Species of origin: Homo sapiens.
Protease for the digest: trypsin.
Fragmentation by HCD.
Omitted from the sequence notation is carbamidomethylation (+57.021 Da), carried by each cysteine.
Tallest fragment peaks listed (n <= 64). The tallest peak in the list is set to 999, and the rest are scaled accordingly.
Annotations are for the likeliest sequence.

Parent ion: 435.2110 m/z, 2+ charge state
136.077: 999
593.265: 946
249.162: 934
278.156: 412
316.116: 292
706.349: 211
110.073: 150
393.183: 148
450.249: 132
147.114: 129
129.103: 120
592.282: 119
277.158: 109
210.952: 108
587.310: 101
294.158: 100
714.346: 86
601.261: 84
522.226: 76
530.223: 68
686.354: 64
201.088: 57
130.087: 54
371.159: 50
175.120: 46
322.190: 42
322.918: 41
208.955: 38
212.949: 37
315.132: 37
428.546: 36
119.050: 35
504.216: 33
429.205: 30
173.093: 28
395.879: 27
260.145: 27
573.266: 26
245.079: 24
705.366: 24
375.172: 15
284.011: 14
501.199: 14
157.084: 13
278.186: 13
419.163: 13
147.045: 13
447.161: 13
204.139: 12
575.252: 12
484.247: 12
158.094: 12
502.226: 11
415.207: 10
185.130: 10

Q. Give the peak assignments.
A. 136.077 = immonium Y, 593.265 = y5, 249.162 = a2, 278.156 = y2, 316.116 = int AEN(+0.98), 706.349 = y6, 393.183 = y3, 147.114 = y1, 129.103 = y1-H2O, 277.158 = b2, 522.226 = y4, 201.088 = int AE, 130.087 = y1-NH3, 504.216 = y4-H2O, 429.205 = int IAEN(+0.98), 173.093 = int AE-CO, 260.145 = y2-H2O, 245.079 = int EN(+0.98), 375.172 = y3-H2O, 447.161 = int AEN(+0.98)M, 575.252 = y5-H2O, 185.130 = int IA

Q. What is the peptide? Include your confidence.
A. YIAEN(+0.98)MK
Confidence: 99%

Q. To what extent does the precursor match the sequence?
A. A theoretical m/z of 435.2073 puts the error at +8.5 ppm.

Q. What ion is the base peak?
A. m/z: 136.077 | Ion: immonium Y | Description: the immonium ion of tyrosine

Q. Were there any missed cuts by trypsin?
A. Missed cleavages: none.